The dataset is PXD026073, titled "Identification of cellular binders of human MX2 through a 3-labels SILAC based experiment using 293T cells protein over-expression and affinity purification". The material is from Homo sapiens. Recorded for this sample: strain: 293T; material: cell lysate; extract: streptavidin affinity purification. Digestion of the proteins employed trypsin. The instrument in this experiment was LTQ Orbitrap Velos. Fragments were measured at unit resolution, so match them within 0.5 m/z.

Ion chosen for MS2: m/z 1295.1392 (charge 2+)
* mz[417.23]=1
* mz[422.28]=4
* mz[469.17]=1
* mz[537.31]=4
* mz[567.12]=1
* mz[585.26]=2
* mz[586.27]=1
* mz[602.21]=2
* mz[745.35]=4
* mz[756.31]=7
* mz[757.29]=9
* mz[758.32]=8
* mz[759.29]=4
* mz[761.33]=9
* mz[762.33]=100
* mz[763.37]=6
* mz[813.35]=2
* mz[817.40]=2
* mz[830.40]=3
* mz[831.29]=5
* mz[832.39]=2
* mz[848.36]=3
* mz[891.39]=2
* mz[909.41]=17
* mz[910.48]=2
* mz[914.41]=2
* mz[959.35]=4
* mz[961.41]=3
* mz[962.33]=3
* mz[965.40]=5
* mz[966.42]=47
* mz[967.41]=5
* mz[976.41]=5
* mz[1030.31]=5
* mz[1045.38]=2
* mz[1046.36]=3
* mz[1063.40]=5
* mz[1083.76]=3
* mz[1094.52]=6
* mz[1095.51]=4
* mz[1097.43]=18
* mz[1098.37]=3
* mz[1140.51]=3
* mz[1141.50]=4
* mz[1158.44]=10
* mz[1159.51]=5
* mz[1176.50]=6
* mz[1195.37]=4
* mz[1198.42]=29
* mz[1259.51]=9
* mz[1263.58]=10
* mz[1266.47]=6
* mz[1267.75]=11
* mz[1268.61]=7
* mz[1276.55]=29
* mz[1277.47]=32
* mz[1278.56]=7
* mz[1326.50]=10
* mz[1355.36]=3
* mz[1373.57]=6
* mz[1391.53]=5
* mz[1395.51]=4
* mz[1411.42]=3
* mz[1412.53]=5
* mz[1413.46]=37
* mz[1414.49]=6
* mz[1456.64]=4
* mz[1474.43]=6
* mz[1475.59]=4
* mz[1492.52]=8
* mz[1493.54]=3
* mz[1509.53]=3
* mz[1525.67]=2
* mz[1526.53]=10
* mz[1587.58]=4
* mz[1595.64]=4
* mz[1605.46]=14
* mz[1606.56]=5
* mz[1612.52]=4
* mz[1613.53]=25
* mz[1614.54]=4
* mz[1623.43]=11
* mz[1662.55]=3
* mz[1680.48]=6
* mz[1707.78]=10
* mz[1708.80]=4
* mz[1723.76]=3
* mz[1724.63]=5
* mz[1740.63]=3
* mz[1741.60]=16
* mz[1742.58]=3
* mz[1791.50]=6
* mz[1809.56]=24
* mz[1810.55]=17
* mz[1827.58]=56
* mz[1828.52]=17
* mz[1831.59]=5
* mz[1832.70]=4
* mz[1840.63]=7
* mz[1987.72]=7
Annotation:
mz,ion
422.28,y3 +QIR(+6)
537.31,y4 +D
762.33,y6 +PQ
909.41,y7 +F
966.42,y8 +G
1097.43,y9 +M
1198.42,y10 +T
1326.50,y11 +Q
1413.46,y12 +S
1526.53,y13 +L
1613.53,y14 +S
1741.60,y15 +Q
1840.63,y16 +V
1987.72,y17 +F
1094.52,y19^2+ +AE
602.21,b6
848.36,b8 +FV
976.41,b9 +Q
1063.40,b10 +S
1176.50,b11 +L
1263.58,b12 +S
1391.53,b13 +Q
1492.52,b14 +T
1623.43,b15 +M
1680.48,b16 +G
1827.58,b17 +F
745.35,y6-NH3
891.39,y7-H2O
1395.51,y12-H2O
1509.53,y13-NH3
1723.76,y15-H2O
1724.63,y15-NH3
830.40,b8-H2O
831.29,b8-NH3
959.35,b9-NH3
1045.38,b10-H2O
1046.36,b10-NH3
1158.44,b11-H2O
1373.57,b13-H2O
1474.43,b14-H2O
1605.46,b15-H2O
1662.55,b16-H2O
1809.56,b17-H2O
763.37,y6 M+1
832.39,b8-NH3 M+1
910.48,y7 M+1
967.41,y8 M+1
1098.37,y9 M+1
1414.49,y12 M+1
1493.54,b14 M+1
1614.54,y14 M+1
1742.58,y15 M+1
1810.55,b17-H2O M+1
1828.52,b17 M+1
Candidate: NSSLAEFVQSLSQTMGFPQDQIR(+6), 99%
Chemical formula: C105[13C]6H175N31O38S
Calculated mass: 2588.2636 Da
Mass error: +0.1 ppm
Explained intensity: 71%
Backbone bonds with an ion: 15 of 22
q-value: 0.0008
Measured neutral mass: 2588.264 Da
Residues whose order the peaks leave open: N1-L4, A5-E6, P18-Q19, Q21-R23